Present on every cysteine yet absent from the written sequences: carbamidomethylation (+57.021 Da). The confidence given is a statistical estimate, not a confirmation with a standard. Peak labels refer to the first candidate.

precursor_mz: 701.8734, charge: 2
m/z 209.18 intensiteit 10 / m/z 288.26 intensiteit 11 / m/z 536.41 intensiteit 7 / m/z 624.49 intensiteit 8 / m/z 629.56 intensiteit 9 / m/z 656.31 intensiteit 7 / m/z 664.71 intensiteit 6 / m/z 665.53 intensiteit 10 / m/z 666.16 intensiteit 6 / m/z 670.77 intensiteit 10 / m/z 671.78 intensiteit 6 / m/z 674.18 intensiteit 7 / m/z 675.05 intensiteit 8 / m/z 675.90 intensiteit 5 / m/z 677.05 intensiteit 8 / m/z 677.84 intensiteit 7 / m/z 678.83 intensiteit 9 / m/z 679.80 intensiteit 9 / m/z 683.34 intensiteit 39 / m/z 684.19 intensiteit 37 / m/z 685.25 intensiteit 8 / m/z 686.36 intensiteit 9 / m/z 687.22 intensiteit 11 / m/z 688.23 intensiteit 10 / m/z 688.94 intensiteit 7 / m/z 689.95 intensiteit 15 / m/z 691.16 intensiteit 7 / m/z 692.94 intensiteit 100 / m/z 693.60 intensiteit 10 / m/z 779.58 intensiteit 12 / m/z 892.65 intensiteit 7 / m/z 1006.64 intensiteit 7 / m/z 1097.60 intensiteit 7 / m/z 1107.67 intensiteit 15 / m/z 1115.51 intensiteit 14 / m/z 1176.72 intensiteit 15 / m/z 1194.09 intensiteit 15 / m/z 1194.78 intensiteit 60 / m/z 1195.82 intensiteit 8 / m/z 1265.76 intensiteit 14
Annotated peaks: y4 at 536.41 | y5 at 665.53 | y6 at 779.58 | y7 at 892.65 | y8 at 1006.64 | y9 at 1107.67 | y10 at 1194.78 | y11 at 1265.76 | b2 at 209.18 | b6 at 624.49 | y10-H2O at 1176.72 | precursor-H2O^2 at 692.94 | y10 M+1 at 1195.82
What it could be:
#1 HASTNINELEIR[Label:13C(6)] | 99%
Error: +1.1 ppm | Explained intensity: 48% | Cleavages seen: 8 of 11 | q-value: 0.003 | Protein: Carbamoyl phosphate synthase arginine-specific large chain (CPA2, P03965) | Location: 523-534

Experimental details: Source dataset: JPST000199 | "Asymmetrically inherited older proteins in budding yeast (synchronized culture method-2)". The sample material stems from Saccharomyces cerevisiae. Conditions of this sample: run type: fraction series; material: mother cells; time: one synchronized cell cycle from virgin G1 cells; fraction: 7. The proteins underwent trypsin digestion. Instrument for these spectra: LTQ Orbitrap. MS2 resolution: low (0.5 m/z tolerance).